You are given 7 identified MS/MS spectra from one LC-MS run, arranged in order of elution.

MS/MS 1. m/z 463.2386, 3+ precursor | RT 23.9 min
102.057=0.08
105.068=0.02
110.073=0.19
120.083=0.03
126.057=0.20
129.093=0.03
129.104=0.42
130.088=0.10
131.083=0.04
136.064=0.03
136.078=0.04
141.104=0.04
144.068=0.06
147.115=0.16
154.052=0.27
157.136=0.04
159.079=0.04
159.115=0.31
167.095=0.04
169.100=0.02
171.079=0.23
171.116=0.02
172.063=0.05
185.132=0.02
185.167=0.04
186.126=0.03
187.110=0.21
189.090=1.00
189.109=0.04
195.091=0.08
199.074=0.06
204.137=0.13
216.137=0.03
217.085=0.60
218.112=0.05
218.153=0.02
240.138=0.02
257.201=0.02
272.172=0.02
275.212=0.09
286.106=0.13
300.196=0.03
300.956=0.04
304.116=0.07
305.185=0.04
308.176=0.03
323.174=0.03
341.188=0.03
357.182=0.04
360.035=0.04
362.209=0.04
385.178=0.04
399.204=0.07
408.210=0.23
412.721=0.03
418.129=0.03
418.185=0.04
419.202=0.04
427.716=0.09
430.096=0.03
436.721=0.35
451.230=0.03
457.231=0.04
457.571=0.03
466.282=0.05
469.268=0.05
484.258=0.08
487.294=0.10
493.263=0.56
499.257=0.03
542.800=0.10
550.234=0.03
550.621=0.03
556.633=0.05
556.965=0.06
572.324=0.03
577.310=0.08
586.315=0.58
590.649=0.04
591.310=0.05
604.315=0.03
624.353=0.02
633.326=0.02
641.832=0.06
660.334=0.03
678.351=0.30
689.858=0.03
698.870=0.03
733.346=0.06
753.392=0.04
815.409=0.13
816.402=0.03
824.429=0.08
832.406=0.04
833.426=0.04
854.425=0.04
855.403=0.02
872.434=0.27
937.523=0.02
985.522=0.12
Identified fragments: 102.057 is immonium E, 110.073 is immonium H, 129.104 is y1-H2O+, 130.088 is y1-NH3+, 131.083 is internal TG-CO, 147.115 is y1+, 159.079 is internal TG, 167.095 is internal GH-CO, 171.116 is internal IG, 186.126 is y2-H2O+, 187.110 is y2-NH3+, 189.090 is a2+, 195.091 is internal GH, 199.074 is b2-H2O+, 204.137 is y2+, 217.085 is b2+, 286.106 is b3-H2O+, 300.196 is internal SVI, 304.116 is b3+, 305.185 is y3+, 308.176 is internal IGH, 362.209 is y4+, 385.178 is b4-H2O+, 399.204 is y8-H2O++, 408.210 is y8++, 427.716 is y9-H2O++, 436.721 is y9++, 457.231 is p-H2O+++, 484.258 is y10-H2O++, 493.263 is y10++, 542.800 is y11++, 577.310 is y12-H2O++, 586.315 is y12++, 641.832 is y13-H2O++, 660.334 is y7-H2O+, 678.351 is y7+, 815.409 is y8+, 854.425 is y9-H2O+, 855.403 is y9-NH3+, 872.434 is y9+, 985.522 is y10+
Best hit: SESVIGHSQTGTGK
Match confidence: 0.99
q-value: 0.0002
Species: Carnobacterium maltaromaticum

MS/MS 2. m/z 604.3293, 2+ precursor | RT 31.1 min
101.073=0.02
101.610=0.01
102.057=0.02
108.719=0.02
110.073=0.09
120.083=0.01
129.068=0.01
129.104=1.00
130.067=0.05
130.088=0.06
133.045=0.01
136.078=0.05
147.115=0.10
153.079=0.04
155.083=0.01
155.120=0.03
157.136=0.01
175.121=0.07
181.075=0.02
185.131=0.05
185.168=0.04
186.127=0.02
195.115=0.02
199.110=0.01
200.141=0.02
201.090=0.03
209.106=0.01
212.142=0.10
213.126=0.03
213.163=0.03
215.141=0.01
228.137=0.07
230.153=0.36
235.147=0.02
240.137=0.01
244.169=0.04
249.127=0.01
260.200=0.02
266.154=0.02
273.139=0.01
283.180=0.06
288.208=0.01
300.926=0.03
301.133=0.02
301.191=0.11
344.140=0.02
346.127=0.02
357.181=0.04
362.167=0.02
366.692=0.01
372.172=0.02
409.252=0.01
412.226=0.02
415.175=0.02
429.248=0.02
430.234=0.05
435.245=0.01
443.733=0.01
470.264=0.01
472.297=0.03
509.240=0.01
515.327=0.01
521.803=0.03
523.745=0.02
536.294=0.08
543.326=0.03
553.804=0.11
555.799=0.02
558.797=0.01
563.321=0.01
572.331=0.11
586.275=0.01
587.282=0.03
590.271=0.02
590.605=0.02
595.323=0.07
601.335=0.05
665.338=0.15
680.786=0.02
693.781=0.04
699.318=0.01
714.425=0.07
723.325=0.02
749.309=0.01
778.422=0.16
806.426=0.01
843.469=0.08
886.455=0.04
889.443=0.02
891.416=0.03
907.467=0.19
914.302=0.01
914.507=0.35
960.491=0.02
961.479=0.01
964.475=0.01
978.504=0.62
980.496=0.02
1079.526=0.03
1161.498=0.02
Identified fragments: 102.057 is immonium E, 175.121 is y1+, 212.142 is b2-H2O+, 213.126 is b2-NH3+, 230.153 is b2+, 283.180 is b3-H2O+, 288.208 is y2+, 301.191 is b3+, 412.226 is b4-H2O+, 430.234 is b4+, 435.245 is y3+, 472.297 is y4-CH4SO+, 515.327 is a5+, 521.803 is y9-CH4SO++, 536.294 is y4+, 543.326 is b5+, 553.804 is y9++, 572.331 is p-CH4SO++, 595.323 is p-H2O++, 601.335 is y5-CH4SO+, 665.338 is y5+, 714.425 is y6-CH4SO+, 778.422 is y6+, 843.469 is y7-CH4SO+, 907.467 is y7+, 914.507 is y8-CH4SO+, 960.491 is y8-H2O+, 961.479 is y8-NH3+, 978.504 is y8+
Best hit: TKAELETM(ox)IR
Match confidence: 0.99
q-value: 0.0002
Species: Carnobacterium maltaromaticum

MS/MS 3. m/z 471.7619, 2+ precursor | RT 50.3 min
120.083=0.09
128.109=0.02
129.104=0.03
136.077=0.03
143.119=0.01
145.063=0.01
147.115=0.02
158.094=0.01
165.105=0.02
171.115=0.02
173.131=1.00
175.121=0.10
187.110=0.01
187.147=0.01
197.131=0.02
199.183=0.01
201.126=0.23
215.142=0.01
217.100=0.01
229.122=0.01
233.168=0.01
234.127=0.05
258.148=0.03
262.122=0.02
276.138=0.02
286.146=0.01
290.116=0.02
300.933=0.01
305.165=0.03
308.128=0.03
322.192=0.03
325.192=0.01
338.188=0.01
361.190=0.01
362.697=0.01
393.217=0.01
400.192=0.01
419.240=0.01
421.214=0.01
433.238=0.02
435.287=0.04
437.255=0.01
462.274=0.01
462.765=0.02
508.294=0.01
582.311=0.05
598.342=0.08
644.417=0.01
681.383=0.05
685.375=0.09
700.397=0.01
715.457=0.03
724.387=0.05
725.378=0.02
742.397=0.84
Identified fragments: 120.083 is immonium F, 136.077 is immonium Y, 143.119 is internal LG-CO, 145.063 is internal GS, 158.094 is y1-NH3+, 171.115 is internal LG, 173.131 is a2+, 175.121 is y1+, 201.126 is b2+, 258.148 is b3+, 290.116 is internal GSY-H2O, 305.165 is y2-NH3+, 308.128 is internal GSY, 322.192 is y2+, 362.697 is y6-H2O++, 419.240 is y7-H2O++, 421.214 is internal LGSY, 598.342 is y4+, 685.375 is y5+, 724.387 is y6-H2O+, 725.378 is y6-NH3+, 742.397 is y6+
Best hit: SLGSYIFR
Match confidence: 0.98
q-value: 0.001
Species: Carnobacterium maltaromaticum

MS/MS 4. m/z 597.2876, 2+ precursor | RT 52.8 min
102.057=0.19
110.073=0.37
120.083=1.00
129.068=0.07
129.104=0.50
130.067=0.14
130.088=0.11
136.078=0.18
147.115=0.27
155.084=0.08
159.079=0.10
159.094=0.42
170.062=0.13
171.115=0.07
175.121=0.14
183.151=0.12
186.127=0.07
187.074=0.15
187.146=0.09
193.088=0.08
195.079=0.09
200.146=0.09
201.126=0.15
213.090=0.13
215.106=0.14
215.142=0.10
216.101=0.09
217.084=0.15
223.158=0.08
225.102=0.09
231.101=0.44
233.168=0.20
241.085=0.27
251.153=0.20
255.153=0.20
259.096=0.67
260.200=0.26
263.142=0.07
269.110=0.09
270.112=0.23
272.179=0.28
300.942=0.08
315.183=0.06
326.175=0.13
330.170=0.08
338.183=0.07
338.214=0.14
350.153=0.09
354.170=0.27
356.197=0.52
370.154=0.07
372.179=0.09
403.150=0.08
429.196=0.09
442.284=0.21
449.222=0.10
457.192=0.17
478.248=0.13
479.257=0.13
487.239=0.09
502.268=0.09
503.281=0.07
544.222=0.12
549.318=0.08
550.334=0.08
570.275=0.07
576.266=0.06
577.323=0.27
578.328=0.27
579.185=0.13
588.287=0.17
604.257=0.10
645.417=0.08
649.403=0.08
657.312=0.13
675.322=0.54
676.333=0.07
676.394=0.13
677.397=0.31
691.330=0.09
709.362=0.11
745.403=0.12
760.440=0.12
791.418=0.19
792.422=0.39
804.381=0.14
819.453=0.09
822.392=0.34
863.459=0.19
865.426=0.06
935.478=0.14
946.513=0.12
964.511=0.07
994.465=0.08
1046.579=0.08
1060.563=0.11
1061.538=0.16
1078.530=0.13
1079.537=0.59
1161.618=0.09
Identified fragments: 102.057 is a1+, 110.073 is immonium H, 120.083 is immonium F, 201.126 is y2-H2O+, 231.101 is a2+, 241.085 is b2-H2O+, 259.096 is b2+, 338.183 is y3-H2O+, 354.170 is b3-H2O+, 356.197 is y3+, 372.179 is b3+, 457.192 is internal STMH, 487.239 is y4+, 570.275 is y5-H2O+, 588.287 is y5+, 657.312 is y6-H2O+, 675.322 is y6+, 804.381 is y7-H2O+, 822.392 is y7+, 935.478 is y8+
Best hit: EELFSTMHSL
Match confidence: 0.99
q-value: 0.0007
Species: Carnobacterium maltaromaticum
Further peaks fit a co-eluting peptide: WLGGTLTNWDTIQKR/3 at m/z 596.99, with 175.121 is y1+, 645.417 is y5+, 760.440 is y6+, 1060.563 is y8+, 1161.618 is y9+

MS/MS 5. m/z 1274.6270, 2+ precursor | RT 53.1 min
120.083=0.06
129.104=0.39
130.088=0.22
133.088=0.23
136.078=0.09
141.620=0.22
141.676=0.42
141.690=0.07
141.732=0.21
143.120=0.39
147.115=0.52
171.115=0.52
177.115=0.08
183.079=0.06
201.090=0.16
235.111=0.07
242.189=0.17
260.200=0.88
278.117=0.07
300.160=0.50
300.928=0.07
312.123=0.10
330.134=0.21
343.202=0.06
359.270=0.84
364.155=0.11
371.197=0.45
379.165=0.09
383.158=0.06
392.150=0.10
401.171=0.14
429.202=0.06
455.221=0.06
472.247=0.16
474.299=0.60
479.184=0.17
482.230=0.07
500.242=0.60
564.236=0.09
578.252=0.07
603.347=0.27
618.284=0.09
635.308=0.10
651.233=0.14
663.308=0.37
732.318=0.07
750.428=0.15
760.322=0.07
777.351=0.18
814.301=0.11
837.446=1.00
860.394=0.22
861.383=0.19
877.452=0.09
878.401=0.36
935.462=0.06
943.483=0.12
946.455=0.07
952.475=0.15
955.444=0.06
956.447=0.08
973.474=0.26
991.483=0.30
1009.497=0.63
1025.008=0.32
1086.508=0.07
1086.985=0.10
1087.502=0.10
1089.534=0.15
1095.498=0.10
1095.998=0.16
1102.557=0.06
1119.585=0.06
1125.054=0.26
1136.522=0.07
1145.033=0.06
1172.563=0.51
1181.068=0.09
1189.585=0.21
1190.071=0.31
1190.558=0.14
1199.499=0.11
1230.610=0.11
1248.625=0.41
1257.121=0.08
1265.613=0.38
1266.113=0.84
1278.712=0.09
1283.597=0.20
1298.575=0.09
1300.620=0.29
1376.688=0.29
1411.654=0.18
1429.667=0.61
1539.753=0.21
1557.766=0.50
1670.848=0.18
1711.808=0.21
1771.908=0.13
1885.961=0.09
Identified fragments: 120.083 is immonium F, 129.104 is y1-H2O+, 130.088 is y1-NH3+, 136.078 is immonium Y, 143.120 is a2+, 147.115 is y1+, 171.115 is b2+, 183.079 is internal EA-H2O, 201.090 is internal EA, 235.111 is internal SF, 242.189 is y2-H2O+, 260.200 is y2+, 278.117 is internal YN, 300.160 is b3+, 312.123 is internal EAE-H2O, 330.134 is internal EAE, 343.202 is a4+, 359.270 is y3+, 364.155 is internal AEY, 371.197 is b4+, 379.165 is internal YNT, 392.150 is internal FED, 429.202 is internal VEAE, 472.247 is a5+, 474.299 is y4+, 479.184 is internal DSFE, 482.230 is b5-H2O+, 500.242 is b5+, 603.347 is y5+, 635.308 is a6+, 663.308 is b6+, 760.322 is b7-NH3+, 777.351 is b7+, 837.446 is y7+, 860.394 is b8-H2O+, 877.452 is y15-H2O++, 878.401 is b8+, 943.483 is y16++, 952.475 is y8+, 973.474 is b9-H2O+, 991.483 is b9+, 1009.497 is y9+, 1025.008 is y17++, 1086.985 is b19-NH3++, 1089.534 is y18++, 1095.498 is b19++, 1095.998 is b19++ isotope, 1102.557 is b10-NH3+, 1119.585 is b10+, 1125.054 is y19++, 1136.522 is b20-NH3++, 1145.033 is b20++, 1172.563 is y10+, 1181.068 is y20-NH3++, 1230.610 is b11-H2O+, 1248.625 is b11+, 1265.613 is p-H2O++, 1266.113 is p-NH3++, 1283.597 is y11-NH3+, 1300.620 is y11+, 1376.688 is b12+, 1411.654 is y12-H2O+, 1429.667 is y12+, 1539.753 is b13+, 1557.766 is y13+, 1670.848 is y14+, 1711.808 is b15+, 1771.908 is y15+
Best hit: AVEAEYNTLKEQYGDSFEDVLK
Match confidence: 0.99
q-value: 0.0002
Species: Carnobacterium maltaromaticum

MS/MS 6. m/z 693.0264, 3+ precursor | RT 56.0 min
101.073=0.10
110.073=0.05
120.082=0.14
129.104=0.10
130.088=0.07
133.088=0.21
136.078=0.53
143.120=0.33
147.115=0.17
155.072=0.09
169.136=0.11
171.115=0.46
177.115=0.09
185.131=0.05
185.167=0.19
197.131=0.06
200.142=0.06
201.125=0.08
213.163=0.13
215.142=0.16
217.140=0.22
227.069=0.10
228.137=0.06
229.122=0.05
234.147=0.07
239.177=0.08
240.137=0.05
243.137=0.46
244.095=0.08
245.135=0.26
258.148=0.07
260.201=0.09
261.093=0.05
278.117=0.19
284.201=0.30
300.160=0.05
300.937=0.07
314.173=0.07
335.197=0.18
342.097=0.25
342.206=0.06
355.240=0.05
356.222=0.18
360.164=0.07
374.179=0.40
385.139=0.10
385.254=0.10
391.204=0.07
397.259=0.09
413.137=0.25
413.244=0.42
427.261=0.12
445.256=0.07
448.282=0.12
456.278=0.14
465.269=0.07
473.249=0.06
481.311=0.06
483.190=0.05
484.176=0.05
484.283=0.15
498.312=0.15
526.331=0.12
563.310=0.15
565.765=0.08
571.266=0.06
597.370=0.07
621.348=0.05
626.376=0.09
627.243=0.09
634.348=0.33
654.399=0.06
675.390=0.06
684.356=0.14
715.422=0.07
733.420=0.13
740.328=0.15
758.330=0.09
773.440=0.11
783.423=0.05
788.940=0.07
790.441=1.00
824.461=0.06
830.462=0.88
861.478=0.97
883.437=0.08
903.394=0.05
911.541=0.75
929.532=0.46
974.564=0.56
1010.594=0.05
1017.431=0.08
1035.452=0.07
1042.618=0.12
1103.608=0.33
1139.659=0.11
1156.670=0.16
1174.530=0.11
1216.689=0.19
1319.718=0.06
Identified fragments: 101.073 is a1+, 110.073 is immonium H, 120.082 is immonium F, 129.104 is y1-H2O+, 130.088 is y1-NH3+, 136.078 is immonium Y, 147.115 is y1+, 227.069 is b2-NH3+, 240.137 is internal GSL-H2O, 244.095 is b2+, 258.148 is internal GSL, 260.201 is y2+, 342.097 is b3-NH3+, 391.204 is internal LYN, 397.259 is y3+, 413.137 is b4-NH3+, 465.269 is y8++, 483.190 is b5-H2O+, 484.176 is b5-NH3+, 498.312 is y4+, 626.376 is y5+, 627.243 is b7-H2O+, 740.328 is b8-H2O+, 773.440 is y6+, 788.940 is y14++, 824.461 is y15++, 830.462 is y7+, 903.394 is b9-H2O+, 929.532 is y8+, 1017.431 is b10-H2O+, 1035.452 is b10+, 1042.618 is y9+, 1156.670 is y10+, 1319.718 is y11+
Best hit: QDDAAGSLYNLVGFQTHLK
Match confidence: 0.99
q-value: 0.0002
Species: Carnobacterium maltaromaticum
Further peaks fit a co-eluting peptide: AVLELAGVADITSK/2 at m/z 693.91, with 171.115 is b2+, 234.147 is y2+, 284.201 is b3+, 335.197 is y3+, 413.244 is b4+, 448.282 is y4+, 526.331 is b5+, 563.310 is y5+, 597.370 is b6+, 634.348 is y6+, 733.420 is y7+, 790.441 is y8+, 861.478 is y9+, 974.564 is y10+, 1103.608 is y11+, 1216.689 is y12+

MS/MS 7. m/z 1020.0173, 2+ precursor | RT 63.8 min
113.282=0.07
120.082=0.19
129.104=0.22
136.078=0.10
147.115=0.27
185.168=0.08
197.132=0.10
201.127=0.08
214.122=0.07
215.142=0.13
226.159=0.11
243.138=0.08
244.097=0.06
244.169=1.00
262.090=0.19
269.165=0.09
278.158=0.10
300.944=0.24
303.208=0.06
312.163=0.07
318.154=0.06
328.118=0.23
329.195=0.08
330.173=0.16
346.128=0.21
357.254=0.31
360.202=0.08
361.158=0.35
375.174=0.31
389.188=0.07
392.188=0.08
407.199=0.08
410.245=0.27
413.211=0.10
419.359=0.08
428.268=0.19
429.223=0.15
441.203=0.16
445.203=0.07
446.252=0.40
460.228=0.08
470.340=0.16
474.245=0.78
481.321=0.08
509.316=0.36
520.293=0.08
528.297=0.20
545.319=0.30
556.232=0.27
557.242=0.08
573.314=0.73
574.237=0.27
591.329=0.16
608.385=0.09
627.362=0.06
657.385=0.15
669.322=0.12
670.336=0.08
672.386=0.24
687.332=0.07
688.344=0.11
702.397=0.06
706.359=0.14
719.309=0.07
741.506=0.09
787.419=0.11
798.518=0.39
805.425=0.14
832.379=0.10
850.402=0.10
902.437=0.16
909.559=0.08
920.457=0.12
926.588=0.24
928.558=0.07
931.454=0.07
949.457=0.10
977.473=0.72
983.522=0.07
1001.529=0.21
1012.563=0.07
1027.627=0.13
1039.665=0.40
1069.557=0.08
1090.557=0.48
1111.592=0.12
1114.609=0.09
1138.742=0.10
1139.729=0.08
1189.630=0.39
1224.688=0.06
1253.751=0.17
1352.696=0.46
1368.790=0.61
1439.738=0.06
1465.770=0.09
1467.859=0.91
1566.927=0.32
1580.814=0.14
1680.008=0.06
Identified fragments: 129.104 is y1-H2O+, 136.078 is immonium Y, 147.115 is y1+, 278.158 is y2+, 328.118 is b3-H2O+, 330.173 is internal DTI, 346.128 is b3+, 389.188 is y3-H2O+, 392.188 is internal DIY, 407.199 is y3+, 441.203 is b4-H2O+, 445.203 is internal DTID, 520.293 is y4+, 556.232 is b5-H2O+, 573.314 is y5-H2O+, 574.237 is b5+, 591.329 is y5+, 669.322 is b6-H2O+, 687.332 is b6+, 688.344 is y6-H2O+, 706.359 is y6+, 787.419 is y7-H2O+, 805.425 is y7+, 832.379 is b7-H2O+, 850.402 is b7+, 902.437 is y8-H2O+, 920.457 is y8+, 931.454 is b8-H2O+, 949.457 is b8+, 977.473 is y9+, 1090.557 is y10+, 1189.630 is y11+, 1352.696 is y12+, 1465.770 is y13+, 1580.814 is y14+
Best hit: EDTIDIYVLGDVDALEMK
Match confidence: 0.99
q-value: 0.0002
Species: Carnobacterium maltaromaticum

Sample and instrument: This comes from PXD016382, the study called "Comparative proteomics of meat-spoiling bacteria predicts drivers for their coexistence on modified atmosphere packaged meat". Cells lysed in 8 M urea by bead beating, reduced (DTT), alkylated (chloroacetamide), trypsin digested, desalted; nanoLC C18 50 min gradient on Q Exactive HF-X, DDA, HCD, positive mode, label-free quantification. Sample conditions: material: bacterial cells; medium: meat simulation medium; time: exponential growth phase. The proteins underwent trypsin digestion. Measured on Q Exactive HF-X (HCD).